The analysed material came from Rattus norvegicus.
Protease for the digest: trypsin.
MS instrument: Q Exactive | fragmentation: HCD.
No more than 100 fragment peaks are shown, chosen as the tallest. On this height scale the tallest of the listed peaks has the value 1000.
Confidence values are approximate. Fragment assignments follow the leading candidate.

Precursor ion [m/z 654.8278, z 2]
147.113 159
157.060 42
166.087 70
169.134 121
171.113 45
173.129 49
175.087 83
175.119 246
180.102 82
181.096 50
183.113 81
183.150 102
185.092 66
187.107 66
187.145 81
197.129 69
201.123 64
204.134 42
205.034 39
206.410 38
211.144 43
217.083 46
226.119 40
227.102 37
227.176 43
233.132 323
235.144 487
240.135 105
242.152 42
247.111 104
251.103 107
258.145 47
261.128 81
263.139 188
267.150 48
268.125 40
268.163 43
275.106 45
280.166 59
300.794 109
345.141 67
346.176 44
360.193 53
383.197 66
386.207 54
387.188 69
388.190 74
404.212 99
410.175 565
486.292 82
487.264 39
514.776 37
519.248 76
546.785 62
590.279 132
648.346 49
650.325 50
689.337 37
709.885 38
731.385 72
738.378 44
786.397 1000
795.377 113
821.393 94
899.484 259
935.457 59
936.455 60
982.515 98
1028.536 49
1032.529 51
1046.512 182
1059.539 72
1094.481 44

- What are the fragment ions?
  147.113 = y1, 404.212 = y3, 519.248 = y4, 590.279 = y5, 689.337 = y6, 786.397 = y7, 899.484 = y8, 1046.512 = y9, 263.139 = b2, 410.175 = b3, 258.145 = y2-H2O, 386.207 = y3-H2O, 387.188 = y3-NH3, 982.515 = y9-CH4SO, 346.176 = b3-CH4SO, 235.144 = a2, 169.134 = PV-CO internal, 171.113 = VA internal, 183.150 = LP-CO internal, 197.129 = PV internal, 211.144 = LP internal, 233.132 = M[Oxidation]L-CO internal, 247.111 = VM[Oxidation] internal, 261.128 = M[Oxidation]L internal, 268.163 = PVA internal, 360.193 = VM[Oxidation]L internal

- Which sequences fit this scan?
  YVM[Oxidation]LPVADQEK
ID confidence: almost certain

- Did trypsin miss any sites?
  No missed cleavages.

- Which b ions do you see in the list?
  b2 and b3.

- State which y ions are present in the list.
  y1, y3, y4, y5, y6, y7, y8 and y9.